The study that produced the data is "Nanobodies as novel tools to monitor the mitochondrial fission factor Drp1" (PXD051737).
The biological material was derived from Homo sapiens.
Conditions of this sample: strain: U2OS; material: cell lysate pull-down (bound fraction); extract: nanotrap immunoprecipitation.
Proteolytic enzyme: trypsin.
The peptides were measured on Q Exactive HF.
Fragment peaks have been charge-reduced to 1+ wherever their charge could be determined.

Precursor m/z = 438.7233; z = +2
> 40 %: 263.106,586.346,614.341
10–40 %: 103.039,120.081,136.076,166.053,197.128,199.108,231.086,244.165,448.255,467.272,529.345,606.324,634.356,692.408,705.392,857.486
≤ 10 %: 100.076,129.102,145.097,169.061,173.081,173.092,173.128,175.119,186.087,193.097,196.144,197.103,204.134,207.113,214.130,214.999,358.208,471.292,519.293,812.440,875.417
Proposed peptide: GRPVGFPM(+15.99), probability 0.99
Modified residues: oxidation on M8
Chemical formula: C39H61N11O10S
Error: -0.4 ppm
Cleavages seen: 4 of 7
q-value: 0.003
Species: Homo sapiens
Order not fixed by the main ion series: G1-R2, P3-G5
Peak assignments: y1+ 166.053, y2+ 263.106, b2+ 214.130, b5+ 467.272, b6+ 614.341, y2-CH4SO+ 199.108, b2-NH3+ 197.103, a6+ 586.346, imm(F) 120.081